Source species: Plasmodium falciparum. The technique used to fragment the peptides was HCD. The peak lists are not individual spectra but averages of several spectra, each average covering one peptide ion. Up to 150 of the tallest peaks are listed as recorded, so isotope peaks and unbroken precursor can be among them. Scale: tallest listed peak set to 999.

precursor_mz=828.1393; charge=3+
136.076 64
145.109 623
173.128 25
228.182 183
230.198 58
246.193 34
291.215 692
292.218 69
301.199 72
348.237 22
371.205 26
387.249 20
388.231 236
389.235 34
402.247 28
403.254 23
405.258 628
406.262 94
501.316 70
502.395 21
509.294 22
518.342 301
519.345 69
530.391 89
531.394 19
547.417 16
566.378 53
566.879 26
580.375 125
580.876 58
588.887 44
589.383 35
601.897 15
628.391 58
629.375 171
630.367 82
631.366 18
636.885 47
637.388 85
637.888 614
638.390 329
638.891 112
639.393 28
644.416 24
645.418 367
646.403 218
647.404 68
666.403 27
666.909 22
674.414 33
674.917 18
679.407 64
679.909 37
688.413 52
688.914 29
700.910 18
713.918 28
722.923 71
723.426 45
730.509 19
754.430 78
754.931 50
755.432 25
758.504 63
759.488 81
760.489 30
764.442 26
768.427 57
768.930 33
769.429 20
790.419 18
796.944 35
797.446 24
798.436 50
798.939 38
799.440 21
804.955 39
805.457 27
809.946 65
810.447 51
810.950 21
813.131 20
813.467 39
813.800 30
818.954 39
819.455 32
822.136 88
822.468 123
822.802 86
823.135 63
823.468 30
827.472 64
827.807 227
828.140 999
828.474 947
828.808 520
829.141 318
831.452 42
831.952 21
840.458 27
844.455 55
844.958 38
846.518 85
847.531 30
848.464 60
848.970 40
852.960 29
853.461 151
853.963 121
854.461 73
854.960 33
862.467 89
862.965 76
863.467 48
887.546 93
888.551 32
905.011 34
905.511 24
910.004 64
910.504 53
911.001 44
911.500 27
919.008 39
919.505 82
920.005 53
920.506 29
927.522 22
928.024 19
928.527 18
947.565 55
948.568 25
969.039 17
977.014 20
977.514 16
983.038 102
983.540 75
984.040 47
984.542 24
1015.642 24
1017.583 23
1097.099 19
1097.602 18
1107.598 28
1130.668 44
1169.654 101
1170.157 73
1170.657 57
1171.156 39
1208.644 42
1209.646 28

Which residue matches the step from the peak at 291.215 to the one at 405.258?
With a residue mass of 114.043, asparagine (N) matches the gap of 114.043.

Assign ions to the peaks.
291.215	y1 +K[iTRAQ4plex]
405.258	y2 +N
518.342	y3 +I
646.403	y4 +Q
759.488	y5 +I
846.518	y6 +S
947.565	y7 +T
1107.598	y8 +C[Carbamidomethyl]
1208.644	y9 +T
798.436	y11++ +K[iTRAQ4plex]D
919.505	y13++ +IE
977.014	y14++ +D
530.391	b2 +[iTRAQ4plex]-IK[iTRAQ4plex]
645.418	b3 +D
758.504	b4 +I
887.546	b5 +E
580.375	b6++ +K[iTRAQ4plex]
637.888	b7++ +D
688.413	b8++ +T
768.427	b9++ +C[Carbamidomethyl]
818.954	b10++ +T
862.467	b11++ +S
919.008	b12++ +I
983.038	b13++ +Q
387.249	y2-H2O
388.231	y2-NH3
501.316	y3-NH3
629.375	y4-NH3
628.391	b3-NH3
679.407	b8-H2O++
809.946	b10-H2O++
853.461	b11-H2O++
910.004	b12-H2O++
230.198	a1
502.395	a2
730.509	a4
822.136	parent-H2O+++
828.140	parent+++
402.247	EK[iTRAQ4plex] internal
630.367	K[iTRAQ4plex]DIE internal
145.109	intact tag
292.218	y1 iso1
389.235	y2-NH3 iso1
406.262	y2 iso1
519.345	y3 iso1
531.394	b2 iso1
580.876	b6++ iso1
631.366	K[iTRAQ4plex]DIE internal iso1
638.390	b7++ iso1
638.891	b7++ iso2
639.393	b7++ iso3
647.404	y4 iso1
679.909	b8-H2O++ iso1
688.914	b8++ iso1
760.489	y5 iso1
768.930	b9++ iso1
769.429	b9++ iso2
798.939	y11++ iso1
799.440	y11++ iso2
810.447	b10-H2O++ iso1
810.950	b10-H2O++ iso2
819.455	b10++ iso1
822.468	parent-H2O+++ iso1
822.802	parent-H2O+++ iso2
823.135	parent-H2O+++ iso3
828.474	parent+++ iso1
828.808	parent+++ iso2
829.141	parent+++ iso3
847.531	y6 iso1
853.963	b11-H2O++ iso1
854.461	b11-H2O++ iso2
854.960	b11-H2O++ iso3
862.965	b11++ iso1
863.467	b11++ iso2
888.551	b5 iso1
910.504	b12-H2O++ iso1
911.001	b12-H2O++ iso2
911.500	b12-H2O++ iso3
920.005	y13++ iso1
920.506	y13++ iso2
948.568	y7 iso1
977.514	y14++ iso1
983.540	b13++ iso1
984.040	b13++ iso2
984.542	b13++ iso3
1209.646	y9 iso1

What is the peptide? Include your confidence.
[iTRAQ4plex]-IK[iTRAQ4plex]DIEK[iTRAQ4plex]DTC[Carbamidomethyl]TSIQINK[iTRAQ4plex] (high, 99%)

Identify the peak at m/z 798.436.
m/z 798.436 is labelled y11++, which refers to the last 11 residues (KDTCTSIQINK), charge 2+.